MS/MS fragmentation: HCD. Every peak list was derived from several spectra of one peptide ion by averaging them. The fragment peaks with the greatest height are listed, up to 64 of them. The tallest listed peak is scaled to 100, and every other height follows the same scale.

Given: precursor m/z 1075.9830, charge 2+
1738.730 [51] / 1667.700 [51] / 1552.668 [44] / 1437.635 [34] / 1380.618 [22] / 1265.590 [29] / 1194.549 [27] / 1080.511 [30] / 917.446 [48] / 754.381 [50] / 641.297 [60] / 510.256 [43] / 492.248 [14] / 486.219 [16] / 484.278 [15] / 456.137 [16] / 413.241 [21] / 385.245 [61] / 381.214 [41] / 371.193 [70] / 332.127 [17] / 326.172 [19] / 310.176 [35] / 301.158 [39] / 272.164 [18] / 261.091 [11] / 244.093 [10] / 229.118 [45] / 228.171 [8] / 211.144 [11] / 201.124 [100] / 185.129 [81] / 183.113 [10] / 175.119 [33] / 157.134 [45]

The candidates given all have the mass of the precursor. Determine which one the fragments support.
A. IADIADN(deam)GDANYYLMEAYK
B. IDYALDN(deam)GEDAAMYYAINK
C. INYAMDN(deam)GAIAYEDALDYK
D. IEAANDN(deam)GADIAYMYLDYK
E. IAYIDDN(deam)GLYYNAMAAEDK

Select A (IADIADN(deam)GDANYYLMEAYK). Count of matched b and y ions: 17 for A, 1 for B, 1 for C, 1 for D and 1 for E.

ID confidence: very strong
Marked peaks: {"a2": 157.134, "b2": 185.129, "DI-CO internal": 201.124, "DI internal": 229.118, "GDA internal": 244.093, "ME internal": 261.091, "a3": 272.164, "y2": 310.176, "MEA internal": 332.127, "ADIA internal": 371.193, "y3": 381.214, "a4": 385.245, "b4": 413.241, "b5": 484.278, "y4-H2O": 492.248, "y4": 510.256, "y5": 641.297, "y6": 754.381, "y7": 917.446, "y8": 1080.511, "y9": 1194.549, "y10": 1265.590, "y11": 1380.618, "y12": 1437.635, "y13": 1552.668, "y14": 1667.700, "y15": 1738.730}